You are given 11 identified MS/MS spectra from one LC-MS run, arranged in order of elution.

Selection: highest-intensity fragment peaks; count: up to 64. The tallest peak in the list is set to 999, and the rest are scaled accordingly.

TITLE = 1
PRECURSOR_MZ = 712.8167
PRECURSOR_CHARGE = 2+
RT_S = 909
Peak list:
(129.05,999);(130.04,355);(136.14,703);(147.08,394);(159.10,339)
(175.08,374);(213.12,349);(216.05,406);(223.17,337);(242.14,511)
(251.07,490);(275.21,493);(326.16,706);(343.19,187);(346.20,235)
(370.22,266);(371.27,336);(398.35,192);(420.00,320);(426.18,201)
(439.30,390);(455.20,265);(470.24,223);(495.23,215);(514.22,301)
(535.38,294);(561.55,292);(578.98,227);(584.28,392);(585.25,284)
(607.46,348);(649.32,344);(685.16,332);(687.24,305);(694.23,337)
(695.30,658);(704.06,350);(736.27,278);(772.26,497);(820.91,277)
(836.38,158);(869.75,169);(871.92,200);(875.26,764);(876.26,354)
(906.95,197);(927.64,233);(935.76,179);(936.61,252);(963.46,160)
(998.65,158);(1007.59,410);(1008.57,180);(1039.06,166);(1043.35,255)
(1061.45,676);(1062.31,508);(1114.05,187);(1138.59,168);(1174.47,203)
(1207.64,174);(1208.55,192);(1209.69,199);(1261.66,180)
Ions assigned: 129.05 y1-H2O, 875.26 y8, 1061.45 y9, 1062.31 y9 iso1, 772.26 y7, 251.07 b2, 147.08 y1, 584.28 y5, 876.26 y8 iso1, 704.06 precursor-H2O²⁺, 159.10 W immonium, 223.17 a2, 685.16 y6, 455.20 y4, 1043.35 y9-H2O, 346.20 b3-H2O, 1174.47 y10, 343.19 y6²⁺, 1261.66 y11
Rank 1: YSIWCSTEHGNK 99%
Modifications: none | Calculated monoisotopic mass: 1423.6190 Da | Neutral mass: 1423.619 Da

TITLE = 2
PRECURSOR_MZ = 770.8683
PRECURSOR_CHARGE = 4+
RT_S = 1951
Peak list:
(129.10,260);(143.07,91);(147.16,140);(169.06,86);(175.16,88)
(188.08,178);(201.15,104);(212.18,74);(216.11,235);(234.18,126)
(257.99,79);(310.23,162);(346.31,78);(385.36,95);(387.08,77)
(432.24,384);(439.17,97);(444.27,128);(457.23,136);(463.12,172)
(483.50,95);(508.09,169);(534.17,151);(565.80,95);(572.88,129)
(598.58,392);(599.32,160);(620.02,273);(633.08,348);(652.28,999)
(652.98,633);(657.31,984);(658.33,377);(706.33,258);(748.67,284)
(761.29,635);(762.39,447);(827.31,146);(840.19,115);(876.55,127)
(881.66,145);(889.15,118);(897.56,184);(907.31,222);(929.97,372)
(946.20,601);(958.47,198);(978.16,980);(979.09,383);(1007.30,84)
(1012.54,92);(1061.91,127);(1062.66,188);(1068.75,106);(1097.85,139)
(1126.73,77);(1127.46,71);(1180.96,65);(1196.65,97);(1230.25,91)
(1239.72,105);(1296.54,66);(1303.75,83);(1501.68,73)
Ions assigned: 978.16 y16²⁺, 598.58 y4, 620.02 y15³⁺, 216.11 b2, 958.47 b9, 188.08 a2, 827.31 y6, 1097.85 y19²⁺, 444.27 b8²⁺, 1061.91 y18²⁺ or b20-H2O²⁺, 1068.75 y8, 175.16 y1, 1007.30 b19²⁺, 346.31 a4, 1126.73 b11, 1127.46 b21²⁺
Rank 1: NTASQKEQAPAPPNNTEPHQLNDYLM[Oxidation]R 90%
Modifications: oxidation on M26 | Calculated monoisotopic mass: 3079.4418 Da | Protein: MGC68514 protein (tprg1.L, Q6P416) | Species: Xenopus laevis | Neutral mass: 3079.444 Da

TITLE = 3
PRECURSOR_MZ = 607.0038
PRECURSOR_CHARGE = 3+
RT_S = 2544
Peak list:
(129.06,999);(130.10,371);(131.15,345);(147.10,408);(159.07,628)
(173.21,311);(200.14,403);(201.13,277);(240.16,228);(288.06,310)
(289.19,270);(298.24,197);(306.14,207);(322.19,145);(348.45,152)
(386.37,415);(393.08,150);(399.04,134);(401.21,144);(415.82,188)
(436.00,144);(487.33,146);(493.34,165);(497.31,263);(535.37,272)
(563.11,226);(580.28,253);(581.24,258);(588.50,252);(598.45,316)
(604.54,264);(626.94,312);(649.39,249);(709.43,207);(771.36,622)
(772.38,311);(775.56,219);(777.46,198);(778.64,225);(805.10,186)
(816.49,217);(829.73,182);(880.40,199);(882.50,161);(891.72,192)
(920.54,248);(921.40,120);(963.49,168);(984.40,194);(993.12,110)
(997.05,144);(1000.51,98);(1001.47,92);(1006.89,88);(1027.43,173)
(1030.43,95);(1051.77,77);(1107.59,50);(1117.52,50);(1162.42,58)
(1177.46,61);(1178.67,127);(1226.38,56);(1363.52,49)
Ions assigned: 159.07 b2, 771.36 y7, 386.37 y7²⁺, 772.38 y7 iso1, 288.06 b3 or y2, 580.28 y10-H2O²⁺, 920.54 b8, 882.50 y8-NH3, 436.00 y11³⁺, 401.21 y3, 921.40 b8 iso1, 1177.46 y10, 1117.52 a10
Rank 1: SAEILKDYKPGDTILR 90%
Modifications: none | Calculated monoisotopic mass: 1817.9887 Da | Neutral mass: 1817.990 Da

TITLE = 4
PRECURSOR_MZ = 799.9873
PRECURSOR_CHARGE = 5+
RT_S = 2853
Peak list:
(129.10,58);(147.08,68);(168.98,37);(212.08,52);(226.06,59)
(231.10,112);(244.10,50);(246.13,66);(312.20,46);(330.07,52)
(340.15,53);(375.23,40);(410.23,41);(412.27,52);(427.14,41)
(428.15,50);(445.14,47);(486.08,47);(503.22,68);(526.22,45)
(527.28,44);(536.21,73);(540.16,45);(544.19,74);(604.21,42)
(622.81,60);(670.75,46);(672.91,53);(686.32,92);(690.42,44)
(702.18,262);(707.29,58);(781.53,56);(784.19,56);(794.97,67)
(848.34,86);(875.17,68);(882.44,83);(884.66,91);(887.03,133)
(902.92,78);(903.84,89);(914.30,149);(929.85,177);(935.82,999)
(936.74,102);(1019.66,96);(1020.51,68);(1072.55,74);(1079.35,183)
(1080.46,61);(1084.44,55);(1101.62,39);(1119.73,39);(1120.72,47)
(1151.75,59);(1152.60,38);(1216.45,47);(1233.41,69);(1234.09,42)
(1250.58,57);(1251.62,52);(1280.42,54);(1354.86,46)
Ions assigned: 935.82 y25³⁺, 702.18 b14²⁺, 1079.35 b10, 929.85 y25-NH3³⁺ or y25-H2O³⁺, 231.10 a3, 848.34 b16²⁺, 544.19 b6, 147.08 y1, 503.22 y4, 246.13 y2, 707.29 b7, 129.10 y1-H2O, 781.53 y14²⁺, 330.07 b4, 428.15 b5-NH3, 445.14 b5, 526.22 b6-H2O, 427.14 b5-H2O, 375.23 y3, 1101.62 y10-H2O, 1119.73 y10
Rank 1: SGNADVYENEIPGGQYTNLHFQAHSM[Oxidation]GLGNKFKEVK 90%
Modifications: oxidation on M26 | Calculated monoisotopic mass: 3994.8908 Da | Neutral mass: 3994.900 Da

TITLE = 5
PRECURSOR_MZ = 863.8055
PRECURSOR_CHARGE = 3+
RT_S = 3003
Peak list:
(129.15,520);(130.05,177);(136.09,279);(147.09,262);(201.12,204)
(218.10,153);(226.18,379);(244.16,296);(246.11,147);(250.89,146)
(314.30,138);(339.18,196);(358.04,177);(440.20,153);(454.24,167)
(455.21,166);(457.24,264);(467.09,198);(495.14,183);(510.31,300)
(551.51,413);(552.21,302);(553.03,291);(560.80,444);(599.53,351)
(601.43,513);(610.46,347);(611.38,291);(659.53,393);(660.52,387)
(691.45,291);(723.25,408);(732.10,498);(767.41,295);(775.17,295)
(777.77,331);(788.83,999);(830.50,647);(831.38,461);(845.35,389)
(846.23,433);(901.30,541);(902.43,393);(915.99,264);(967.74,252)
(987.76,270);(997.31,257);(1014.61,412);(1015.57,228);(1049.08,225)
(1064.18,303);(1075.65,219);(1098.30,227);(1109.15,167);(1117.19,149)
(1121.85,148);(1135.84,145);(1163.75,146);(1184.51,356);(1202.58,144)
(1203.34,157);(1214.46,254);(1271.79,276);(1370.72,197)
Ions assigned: 788.83 b16²⁺ or y24³⁺, 830.50 y8, 129.15 y1-H2O, 732.10 b15²⁺, 560.80 b11²⁺, 1014.61 y10, 845.35 b17²⁺, 226.18 b2, 1184.51 y12, 610.46 b12²⁺, 510.31 b10²⁺, 244.16 y2, 1271.79 y13, 147.09 y1, 1015.57 y10 iso1, 467.09 b9²⁺, 1370.72 y14, 1202.58 b12-NH3
Rank 1: KPQDLAAAHSTVVSGLIAGSSIQNPK 99%
Modifications: none | Calculated monoisotopic mass: 2588.3922 Da | Protein: Ubinuclein-2 isoform X1 (ubn2.S, A0A1L8GGN9) | Species: Xenopus laevis | Neutral mass: 2588.395 Da

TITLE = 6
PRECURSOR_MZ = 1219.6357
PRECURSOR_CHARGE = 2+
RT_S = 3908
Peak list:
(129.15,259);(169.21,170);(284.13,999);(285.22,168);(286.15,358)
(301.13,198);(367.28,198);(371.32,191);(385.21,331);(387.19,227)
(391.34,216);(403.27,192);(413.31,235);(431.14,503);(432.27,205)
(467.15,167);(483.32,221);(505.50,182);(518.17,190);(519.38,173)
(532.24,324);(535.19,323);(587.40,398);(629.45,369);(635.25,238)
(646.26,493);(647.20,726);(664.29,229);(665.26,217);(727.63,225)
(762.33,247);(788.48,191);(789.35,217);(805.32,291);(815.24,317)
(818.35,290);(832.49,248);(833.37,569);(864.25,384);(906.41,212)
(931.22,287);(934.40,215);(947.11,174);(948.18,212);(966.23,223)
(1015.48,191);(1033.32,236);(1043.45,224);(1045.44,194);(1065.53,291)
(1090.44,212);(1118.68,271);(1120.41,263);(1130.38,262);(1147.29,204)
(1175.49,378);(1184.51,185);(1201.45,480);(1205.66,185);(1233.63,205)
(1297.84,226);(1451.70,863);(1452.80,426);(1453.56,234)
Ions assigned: 431.14 b4-NH3, 587.40 y5, 864.25 b8, 535.19 a5, 129.15 y1-H2O, 789.35 y7-H2O, 391.34 y3, 906.41 y8, 432.27 b4-NH3 iso1, 1233.63 b12, 1205.66 y11
Rank 1: GYVKDADDGLKAAEVVGYPVMIK 90%
Modifications: none | Calculated monoisotopic mass: 2437.2563 Da | Protein: acetyl-CoA carboxylase (acaca.S, A0A1L8H7I7) | Species: Xenopus laevis | Neutral mass: 2437.257 Da

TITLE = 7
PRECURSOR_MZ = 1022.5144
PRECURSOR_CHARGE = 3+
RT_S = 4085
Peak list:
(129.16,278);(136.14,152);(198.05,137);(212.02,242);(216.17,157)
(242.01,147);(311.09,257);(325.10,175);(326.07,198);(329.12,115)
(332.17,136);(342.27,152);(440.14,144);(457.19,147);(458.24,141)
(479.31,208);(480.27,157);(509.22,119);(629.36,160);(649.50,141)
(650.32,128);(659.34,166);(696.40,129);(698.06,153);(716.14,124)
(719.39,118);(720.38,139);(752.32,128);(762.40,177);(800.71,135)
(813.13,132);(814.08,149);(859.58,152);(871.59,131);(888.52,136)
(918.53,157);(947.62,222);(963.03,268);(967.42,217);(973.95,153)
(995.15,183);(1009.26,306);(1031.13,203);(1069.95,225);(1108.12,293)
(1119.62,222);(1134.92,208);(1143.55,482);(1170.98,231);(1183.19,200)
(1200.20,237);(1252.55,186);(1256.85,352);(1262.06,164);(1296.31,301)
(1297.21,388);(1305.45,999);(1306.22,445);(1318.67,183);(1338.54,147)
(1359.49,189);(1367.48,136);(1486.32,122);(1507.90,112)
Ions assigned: 1305.45 y26²⁺, 1143.55 y23²⁺, 1256.85 y25²⁺, 1296.31 y26-H2O²⁺, 129.16 b2 or y1-H2O, 1119.62 y11, 947.62 y9, 479.31 y4, 1318.67 y13, 918.53 y18²⁺, 973.95 b20²⁺, 242.01 b3, 457.19 b5, 440.14 b5-NH3, 649.50 y6, 720.38 y7, 332.17 y3, 329.12 b4
Rank 1: AGISQPNIASSGFTNNTSAQGDNLAAVFGKK 90%
Modifications: none | Calculated monoisotopic mass: 3064.5214 Da | Protein: Nuclear pore complex protein Nup153 (ranbp2.L, A0A8J1MB46) | Species: Xenopus laevis | Neutral mass: 3064.521 Da

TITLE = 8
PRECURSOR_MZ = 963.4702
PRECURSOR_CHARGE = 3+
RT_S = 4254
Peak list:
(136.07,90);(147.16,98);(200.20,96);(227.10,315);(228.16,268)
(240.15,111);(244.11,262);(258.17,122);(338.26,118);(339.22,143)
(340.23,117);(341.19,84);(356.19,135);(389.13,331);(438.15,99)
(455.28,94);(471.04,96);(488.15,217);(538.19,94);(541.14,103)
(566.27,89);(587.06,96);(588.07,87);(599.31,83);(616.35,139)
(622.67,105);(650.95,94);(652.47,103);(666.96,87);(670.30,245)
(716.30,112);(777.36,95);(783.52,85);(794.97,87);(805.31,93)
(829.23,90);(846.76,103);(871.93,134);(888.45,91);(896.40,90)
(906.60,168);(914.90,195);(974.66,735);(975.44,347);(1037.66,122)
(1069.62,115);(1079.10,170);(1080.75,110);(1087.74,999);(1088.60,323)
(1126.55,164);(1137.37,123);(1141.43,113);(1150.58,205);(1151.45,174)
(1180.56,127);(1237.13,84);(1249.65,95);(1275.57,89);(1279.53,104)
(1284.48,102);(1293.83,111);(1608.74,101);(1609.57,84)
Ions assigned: 1087.74 y19²⁺, 974.66 y17²⁺, 389.13 b3, 670.30 y6, 488.15 b4, 1150.58 y10, 1151.45 y10 iso1, 616.35 b5, 1137.37 y20²⁺, 258.17 y2-NH3, 1037.66 y9, 1279.53 y11, 652.47 y6-H2O, 1608.74 y14, 147.16 y1, 805.31 b14²⁺ or y14²⁺, 1609.57 y14 iso1, 599.31 b5-NH3
Rank 1: MEQVQVPEPEISELEIDDHPVAQQK 90%
Modifications: none | Calculated monoisotopic mass: 2887.3910 Da | Neutral mass: 2887.389 Da

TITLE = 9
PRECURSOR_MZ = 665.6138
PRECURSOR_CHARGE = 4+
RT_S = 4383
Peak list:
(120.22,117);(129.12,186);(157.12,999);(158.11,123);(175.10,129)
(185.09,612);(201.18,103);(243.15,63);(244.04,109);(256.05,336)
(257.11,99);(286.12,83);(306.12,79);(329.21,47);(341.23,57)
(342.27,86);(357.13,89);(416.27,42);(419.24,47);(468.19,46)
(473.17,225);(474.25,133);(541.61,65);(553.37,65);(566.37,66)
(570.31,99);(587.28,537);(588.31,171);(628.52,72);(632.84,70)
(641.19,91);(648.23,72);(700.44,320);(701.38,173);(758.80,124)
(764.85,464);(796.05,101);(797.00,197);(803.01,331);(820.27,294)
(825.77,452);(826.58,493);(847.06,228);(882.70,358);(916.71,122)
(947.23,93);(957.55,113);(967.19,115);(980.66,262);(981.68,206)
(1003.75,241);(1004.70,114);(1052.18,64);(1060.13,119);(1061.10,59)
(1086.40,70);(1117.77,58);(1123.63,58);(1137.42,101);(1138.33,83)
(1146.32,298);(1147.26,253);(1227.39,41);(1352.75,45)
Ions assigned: 157.12 a2 or y1-H2O, 185.09 b2, 587.28 y5, 764.85 y20³⁺, 825.77 y22³⁺, 882.70 y15²⁺, 256.05 b3, 700.44 y6, 1146.32 y20²⁺, 980.66 b18²⁺, 1003.75 y17²⁺, 847.06 y14²⁺, 473.17 y4, 701.38 y6 iso1, 588.31 y5 iso1, 175.10 y1, 1060.13 y18²⁺, 570.31 y5-NH3, 1117.77 y19²⁺, 1123.63 y9, 341.23 a4, 416.27 y3
Rank 1: ALALGDLNKAGQREVFFELNGQLR 99%
Modifications: none | Calculated monoisotopic mass: 2658.4242 Da | Neutral mass: 2658.426 Da

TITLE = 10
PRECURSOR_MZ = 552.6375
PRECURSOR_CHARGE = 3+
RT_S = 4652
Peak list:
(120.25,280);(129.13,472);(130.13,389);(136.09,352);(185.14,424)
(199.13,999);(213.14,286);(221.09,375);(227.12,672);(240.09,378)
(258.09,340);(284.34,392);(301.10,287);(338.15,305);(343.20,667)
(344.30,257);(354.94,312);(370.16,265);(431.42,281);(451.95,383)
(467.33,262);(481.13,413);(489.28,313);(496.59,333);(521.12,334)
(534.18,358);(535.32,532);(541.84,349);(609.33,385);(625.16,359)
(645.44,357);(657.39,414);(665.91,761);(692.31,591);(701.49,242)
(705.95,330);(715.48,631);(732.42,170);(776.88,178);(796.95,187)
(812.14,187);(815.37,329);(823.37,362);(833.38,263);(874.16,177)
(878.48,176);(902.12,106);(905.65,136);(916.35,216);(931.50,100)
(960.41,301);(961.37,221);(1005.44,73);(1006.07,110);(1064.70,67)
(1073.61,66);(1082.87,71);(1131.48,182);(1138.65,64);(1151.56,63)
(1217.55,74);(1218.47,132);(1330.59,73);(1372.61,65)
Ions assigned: 199.13 a2, 665.91 y12²⁺, 227.12 b2, 715.48 y13²⁺, 692.31 y6, 481.13 y8²⁺, 609.33 y11²⁺, 823.37 y7, 960.41 y8, 833.38 b8, 961.37 y8 iso1, 732.42 b14-H2O²⁺, 1217.55 y11, 1330.59 y12, 1073.61 y9
Rank 1: LLVLSGLHMMEGLSR 99%
Modifications: none | Calculated monoisotopic mass: 1654.8899 Da | Protein: ADP-dependent glucokinase isoform X1 (adpgkl.L, A0A1L8GZX9) | Species: Xenopus laevis | Neutral mass: 1654.891 Da

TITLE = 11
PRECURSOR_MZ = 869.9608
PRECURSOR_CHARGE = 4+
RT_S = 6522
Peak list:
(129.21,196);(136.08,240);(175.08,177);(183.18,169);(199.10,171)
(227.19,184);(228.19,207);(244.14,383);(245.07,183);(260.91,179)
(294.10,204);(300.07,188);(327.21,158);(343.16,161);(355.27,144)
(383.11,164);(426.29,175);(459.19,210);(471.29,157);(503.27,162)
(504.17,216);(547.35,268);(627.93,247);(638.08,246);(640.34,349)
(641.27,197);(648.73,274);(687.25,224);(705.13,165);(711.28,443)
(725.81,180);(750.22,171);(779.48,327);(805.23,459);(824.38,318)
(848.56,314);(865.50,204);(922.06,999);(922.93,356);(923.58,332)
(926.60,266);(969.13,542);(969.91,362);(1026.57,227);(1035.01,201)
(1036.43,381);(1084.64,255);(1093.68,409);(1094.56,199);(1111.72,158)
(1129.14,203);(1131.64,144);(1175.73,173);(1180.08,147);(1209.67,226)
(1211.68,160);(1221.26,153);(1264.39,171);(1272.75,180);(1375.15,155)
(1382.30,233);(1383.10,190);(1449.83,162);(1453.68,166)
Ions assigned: 922.06 y27³⁺, 969.13 y29³⁺, 711.28 y6, 1093.68 y10, 244.14 b3, 1036.43 y9, 640.34 y5, 923.58 y8, 824.38 y7, 547.35 y10²⁺, 926.60 y17²⁺, 1382.30 y27²⁺, 459.19 b5, 865.50 precursor-H2O⁴⁺, 1094.56 y10 iso1, 175.08 y1, 1453.68 y29²⁺, 503.27 y4, 1449.83 y13, 1111.72 y33³⁺, 1221.26 b26²⁺
Rank 1: SGVQSIAAPSGSAADKVVIDACNELGIVLAHTNLR 90%
Modifications: none | Calculated monoisotopic mass: 3475.8093 Da | Neutral mass: 3475.814 Da

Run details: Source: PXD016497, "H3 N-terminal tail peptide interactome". Sampled organism(s): Xenopus laevis. The study asks why the histone variant H3.3, and in particular its serine 31, is required for Xenopus gastrulation. Biotinylated H3.3 N-terminal tail peptides (wild type, S31A, phospho-mimic S31D) were used as baits in pull-downs from interphase or mitotic Xenopus egg extracts to identify proteins attracted or repelled by the S31 change. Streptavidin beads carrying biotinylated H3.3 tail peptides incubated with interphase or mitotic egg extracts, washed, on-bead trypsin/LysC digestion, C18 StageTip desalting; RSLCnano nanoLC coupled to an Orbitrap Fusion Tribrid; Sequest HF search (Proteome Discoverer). Conditions of this sample: material: egg extract; extract: biotinylated H3.3 N-terminal tail peptide pull-down, streptavidin beads. The protein sample was treated with trypsin for digestion. Fragmented by HCD. Low-resolution MS/MS; allow 0.5 m/z on fragment masses.